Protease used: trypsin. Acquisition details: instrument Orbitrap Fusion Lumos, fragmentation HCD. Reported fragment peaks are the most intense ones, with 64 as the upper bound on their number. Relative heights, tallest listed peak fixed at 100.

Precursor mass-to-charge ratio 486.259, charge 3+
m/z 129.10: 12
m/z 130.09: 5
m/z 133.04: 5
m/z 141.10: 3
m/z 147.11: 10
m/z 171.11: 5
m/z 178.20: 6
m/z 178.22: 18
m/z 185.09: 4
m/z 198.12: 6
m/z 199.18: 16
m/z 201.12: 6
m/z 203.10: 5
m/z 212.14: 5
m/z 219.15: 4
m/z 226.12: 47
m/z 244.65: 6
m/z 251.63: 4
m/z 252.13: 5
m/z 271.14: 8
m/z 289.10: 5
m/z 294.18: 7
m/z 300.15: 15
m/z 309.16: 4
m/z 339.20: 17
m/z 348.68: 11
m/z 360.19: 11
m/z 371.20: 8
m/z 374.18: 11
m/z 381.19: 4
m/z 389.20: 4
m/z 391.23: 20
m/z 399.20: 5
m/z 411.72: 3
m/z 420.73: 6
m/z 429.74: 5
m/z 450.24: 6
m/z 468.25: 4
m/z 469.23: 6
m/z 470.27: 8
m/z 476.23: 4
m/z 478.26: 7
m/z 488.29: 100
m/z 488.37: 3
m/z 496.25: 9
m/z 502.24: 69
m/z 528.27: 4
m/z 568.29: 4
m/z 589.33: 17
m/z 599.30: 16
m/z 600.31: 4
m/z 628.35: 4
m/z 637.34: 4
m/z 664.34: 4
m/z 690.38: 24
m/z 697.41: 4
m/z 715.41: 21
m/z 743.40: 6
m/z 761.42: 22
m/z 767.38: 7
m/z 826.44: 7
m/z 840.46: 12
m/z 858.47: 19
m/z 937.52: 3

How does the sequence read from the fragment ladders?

The precursor, m/z 486.259 with charge state 3+, has neutral mass 1455.755 Da.

From the C-terminus, the y series, with water plus one proton (19.018) as its origin:
y1 147.11: +128.09 = K
y2 294.18: +147.07 = F
y3 391.23: +97.05 = P
y4 488.29: +97.06 = P
y5 589.33: +101.04 = T
y6 690.38: +101.05 = T
y7 761.42: +71.04 = A
y8 858.47: +97.05 = P
From the last y ion to the intact peptide (MH+): 598.29 = a stretch that the mass alone does not identify

From the N-terminus, the b series, with one proton (1.007) as its origin:
b? 374.18: +373.17 = a stretch that the mass alone does not identify
b? 502.24: +128.06 = Q
b? 599.30: +97.06 = P
b? 767.38: +168.08 = possibly A + P (order not shown)

Combined: [gap 373.17]QPPATTPPFK. These steps give only the mass of each gap.

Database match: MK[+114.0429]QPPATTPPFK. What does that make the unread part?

MK[+114.0429] accounts for the 373.17 gap (calc. 373.178).
Peptide mass: 1455.754 Da (calculated).

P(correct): 0.99
Explained peaks: y4 = 488.29; b3 = 502.24; QP internal = 226.12; y6 = 690.38; y7 = 761.42; y3 = 391.23; y8 = 858.47; y5 = 589.33; b4 = 599.30; b4^2 = 300.15; y1-H2O = 129.10; y8-H2O = 840.46; b5^2 = 348.68; b2 = 374.18; y1 = 147.11; y4-H2O = 470.27; y2 = 294.18; y9^2 = 478.26; b6 = 767.38; QP-CO internal = 198.12; y4^2 = 244.65; y7-H2O = 743.40; y8-H2O^2 = 420.73; y8^2 = 429.74; TT internal = 203.10; y1-NH3 = 130.09; b3^2 = 251.63; TT-H2O internal = 185.09; b8-H2O^2 = 476.23; y9-H2O = 937.52